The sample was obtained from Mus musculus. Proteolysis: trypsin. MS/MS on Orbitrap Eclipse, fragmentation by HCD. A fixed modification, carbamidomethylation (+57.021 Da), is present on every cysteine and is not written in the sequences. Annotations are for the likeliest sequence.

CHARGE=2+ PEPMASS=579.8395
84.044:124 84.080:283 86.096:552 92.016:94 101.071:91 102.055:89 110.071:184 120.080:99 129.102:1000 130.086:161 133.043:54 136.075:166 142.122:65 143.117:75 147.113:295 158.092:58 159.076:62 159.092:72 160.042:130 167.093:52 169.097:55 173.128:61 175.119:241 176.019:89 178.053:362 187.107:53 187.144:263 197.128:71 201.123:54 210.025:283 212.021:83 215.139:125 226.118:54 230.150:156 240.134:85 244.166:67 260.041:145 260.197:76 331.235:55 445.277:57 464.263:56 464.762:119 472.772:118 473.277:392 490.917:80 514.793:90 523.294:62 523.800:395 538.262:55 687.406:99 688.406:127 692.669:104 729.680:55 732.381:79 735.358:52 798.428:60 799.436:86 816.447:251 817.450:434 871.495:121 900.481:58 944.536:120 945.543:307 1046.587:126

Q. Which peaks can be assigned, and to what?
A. y1-18 129.102; imm. L/I 86.096; y1 147.113; imm. K-17 84.080; a2 187.144; y7 816.447; y1-17 130.086; b2 215.139; imm. E-18 84.044; y8 944.536; y8^2+ 472.772; y6 687.406; imm. E 102.055; y2 260.197; b2-18 197.128; y9^2+ 523.294; y7-18 798.428; y4 445.277; y8-17^2+ 464.263; y3 331.235

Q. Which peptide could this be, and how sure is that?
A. ITKEELNALK 99%